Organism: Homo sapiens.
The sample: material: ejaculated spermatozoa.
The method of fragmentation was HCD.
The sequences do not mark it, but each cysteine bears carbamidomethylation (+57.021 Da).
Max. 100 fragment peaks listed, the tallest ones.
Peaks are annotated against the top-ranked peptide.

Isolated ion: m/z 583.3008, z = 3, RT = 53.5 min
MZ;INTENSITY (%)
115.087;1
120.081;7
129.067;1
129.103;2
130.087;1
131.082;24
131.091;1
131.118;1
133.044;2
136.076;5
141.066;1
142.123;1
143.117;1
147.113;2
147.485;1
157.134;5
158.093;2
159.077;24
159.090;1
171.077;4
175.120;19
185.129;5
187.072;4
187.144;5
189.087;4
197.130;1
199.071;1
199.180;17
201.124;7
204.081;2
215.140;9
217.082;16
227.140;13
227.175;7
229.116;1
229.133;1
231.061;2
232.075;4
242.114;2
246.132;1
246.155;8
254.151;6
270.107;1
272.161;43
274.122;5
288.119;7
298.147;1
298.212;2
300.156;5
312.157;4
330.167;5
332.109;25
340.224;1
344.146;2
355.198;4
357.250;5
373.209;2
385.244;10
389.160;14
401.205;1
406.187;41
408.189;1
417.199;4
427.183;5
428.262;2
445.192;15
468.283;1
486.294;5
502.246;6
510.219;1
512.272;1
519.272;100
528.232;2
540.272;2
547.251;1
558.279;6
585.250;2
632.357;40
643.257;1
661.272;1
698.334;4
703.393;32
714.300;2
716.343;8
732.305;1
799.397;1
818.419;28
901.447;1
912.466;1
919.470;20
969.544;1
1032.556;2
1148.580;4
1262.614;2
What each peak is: {"y1": 175.120, "y2": 246.155, "y3": 406.187, "y4": 519.272, "y5": 632.357, "y6": 703.393, "y7": 818.419, "y8": 919.470, "y9": 1032.556, "y11": 1262.614, "b2": 159.077, "b3": 272.161, "b4": 385.244, "b5": 486.294, "b7": 716.343, "y1-NH3": 158.093, "y2-NH3": 229.133, "y3-NH3": 389.160, "y4-NH3": 502.246, "y7-NH3^2+": 401.205, "y8-H2O": 901.447, "b2-H2O": 141.066, "b3-H2O": 254.151, "b5-H2O": 468.283, "b7-H2O": 698.334, "b9-H2O": 912.466, "a2": 131.082, "a4": 357.250, "int. AL-CO": 157.134, "int. AL": 185.129, "int. DA": 187.072, "int. IT-CO": 187.144, "int. TD-CO": 189.087, "int. IT-H2O": 197.130, "int. TD-H2O": 199.071, "int. LI-CO": 199.180, "int. DL-CO": 201.124, "int. CA-CO": 204.081, "int. IT": 215.140, "int. TD": 217.082, "int. LI": 227.175, "int. DL": 229.116, "int. DD": 231.061, "int. CA": 232.075, "int. TDA-H2O": 270.107, "int. IC": 274.122, "int. TDA": 288.119, "int. ALI": 298.212, "int. DAI": 300.156, "int. ITD-H2O": 312.157, "int. ITD": 330.167, "int. TDD": 332.109, "int. DDL": 344.146, "int. ITDD": 445.192, "C(cam) immonium": 133.044}
Hits:
- SALITDDLTDAIICAR - very high
PTMs: only the fixed ones; Monoisotopic mass: 1746.8822 Da; Error: -0.9 ppm; Share of listed intensity explained: 87%; Protein match: Lysozyme-like protein 1 (LYZL1, Q6UWQ5); Position in protein: 99-114; Protein's organism: Homo sapiens; Order taken from the database: S1-A2